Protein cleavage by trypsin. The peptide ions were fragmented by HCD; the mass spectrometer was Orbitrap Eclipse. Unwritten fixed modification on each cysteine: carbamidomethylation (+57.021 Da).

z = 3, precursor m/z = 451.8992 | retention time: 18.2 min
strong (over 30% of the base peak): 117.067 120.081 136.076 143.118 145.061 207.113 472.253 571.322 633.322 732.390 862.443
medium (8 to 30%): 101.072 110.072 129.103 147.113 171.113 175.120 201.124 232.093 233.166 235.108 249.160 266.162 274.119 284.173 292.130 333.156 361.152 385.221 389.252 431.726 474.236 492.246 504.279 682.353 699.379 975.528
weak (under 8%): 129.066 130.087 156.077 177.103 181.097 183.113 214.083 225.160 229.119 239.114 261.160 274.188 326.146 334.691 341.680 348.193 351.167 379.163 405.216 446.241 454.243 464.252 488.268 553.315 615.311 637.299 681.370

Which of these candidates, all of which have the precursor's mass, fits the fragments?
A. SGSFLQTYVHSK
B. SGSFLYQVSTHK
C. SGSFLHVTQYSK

B

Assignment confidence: 0.99
Peaks accounted for: [(147.113, "y1"), (284.173, "y2"), (385.221, "y3"), (472.253, "y4"), (571.322, "y5"), (699.379, "y6"), (862.443, "y7"), (431.726, "y7++"), (975.528, "y8"), (488.268, "y8++"), (145.061, "b2"), (232.093, "b3"), (379.163, "b4"), (492.246, "b5"), (129.103, "y1-H2O"), (130.087, "y1-NH3"), (266.162, "y2-H2O"), (454.243, "y4-H2O"), (553.315, "y5-H2O"), (681.370, "y6-H2O"), (682.353, "y6-NH3"), (341.680, "y6-NH3++"), (214.083, "b3-H2O"), (361.152, "b4-H2O"), (474.236, "b5-H2O"), (637.299, "b6-H2O"), (117.067, "a2"), (351.167, "a4"), (464.252, "a5"), (207.113, "int SF-CO"), (233.166, "int FL-CO"), (235.108, "int SF"), (239.114, "int TH"), (261.160, "int FL"), (292.130, "int YQ"), (326.146, "int STH"), (348.193, "int SFL"), (405.216, "int LYQ"), (101.072, "Q immonium"), (110.072, "H immonium"), (120.081, "F immonium"), (136.076, "Y immonium")]
Likely also present: GLVEDTLR [z=2] - b2 171.113, y1 175.120, y3 389.252, y4 504.279, y5 633.322, y6 732.390